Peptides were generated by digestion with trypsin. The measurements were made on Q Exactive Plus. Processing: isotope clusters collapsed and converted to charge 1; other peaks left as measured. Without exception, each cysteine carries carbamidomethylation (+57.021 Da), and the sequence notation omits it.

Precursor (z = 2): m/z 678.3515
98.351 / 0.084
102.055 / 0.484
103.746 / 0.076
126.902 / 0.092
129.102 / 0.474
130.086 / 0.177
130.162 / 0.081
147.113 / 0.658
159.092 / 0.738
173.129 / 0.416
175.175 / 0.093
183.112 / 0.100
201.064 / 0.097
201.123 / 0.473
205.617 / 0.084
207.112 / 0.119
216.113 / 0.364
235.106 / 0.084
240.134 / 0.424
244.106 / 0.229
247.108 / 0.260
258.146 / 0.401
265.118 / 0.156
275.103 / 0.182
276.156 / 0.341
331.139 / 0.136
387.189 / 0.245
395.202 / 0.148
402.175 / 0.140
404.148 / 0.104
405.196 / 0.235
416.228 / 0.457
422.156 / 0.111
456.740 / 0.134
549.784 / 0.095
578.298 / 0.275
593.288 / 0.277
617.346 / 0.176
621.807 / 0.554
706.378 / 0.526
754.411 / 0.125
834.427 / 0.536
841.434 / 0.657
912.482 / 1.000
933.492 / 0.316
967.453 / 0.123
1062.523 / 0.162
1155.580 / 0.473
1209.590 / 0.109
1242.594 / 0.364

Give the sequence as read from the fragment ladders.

Precursor: m/z 678.3515; charge: 2+; neutral mass: 1354.688 Da.

Beginning at water plus a proton (19.018), read the y ions from the C-terminus:
y1 147.113: +128.095 = K
y2 276.156: +129.043 = E
y3 405.196: +129.040 = E
y5 617.346: +212.150 = maybe L/I + V; order not shown
y6 754.411: +137.065 = H
y7 841.434: +87.023 = S
y8 912.482: +71.048 = A
y10 1155.580: +243.098 = maybe D + Q, or E + N, or G + W; order not shown
y11 1242.594: +87.014 = S
Beyond the last y ion, up to the whole peptide (MH+): 113.10 = L/I

b series | from N-terminus | start H+ (1.007):
b2 201.123: +200.116 = maybe L/I + S, or T + V; order not shown
b3 258.146: +57.023 = G
b? 1209.590: +951.444 = an open gap
Beyond the last b ion, up to the whole peptide (MH+, less water): 128.10 = K

The complement of y 912.482 lies 186.08 from b 258.146: W

Reading, N- to C-terminus: LSGWASH[212.150]EEK (unresolved stretches are given as masses). Any L could be I.

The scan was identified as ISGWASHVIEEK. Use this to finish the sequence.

The gap of 212.150 is VI, calculated 212.152.
Whole peptide: calculated 1354.688 Da, measured 1354.688.

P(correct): 0.99
Fragment annotation: 102.055 = imm(E), 129.102 = y1-H2O, 130.086 = y1-NH3, 147.113 = y1, 159.092 = imm(W), 173.129 = a2, 183.112 = b2-H2O, 201.123 = b2, 216.113 = internal-GW-CO, 240.134 = b3-H2O, 244.106 = internal-GW, 258.146 = b3, 276.156 = y2, 331.139 = internal-SGW, 387.189 = y3-H2O, 395.202 = internal-ASHV, 402.175 = internal-SGWA, 405.196 = y3, 456.740 = y8^2+, 549.784 = y9^2+, 578.298 = y10^2+, 617.346 = y5, 621.807 = y11^2+, 754.411 = y6, 841.434 = y7, 912.482 = y8, 933.492 = b9-H2O, 1062.523 = b10-H2O, 1155.580 = y10, 1209.590 = b11, 1242.594 = y11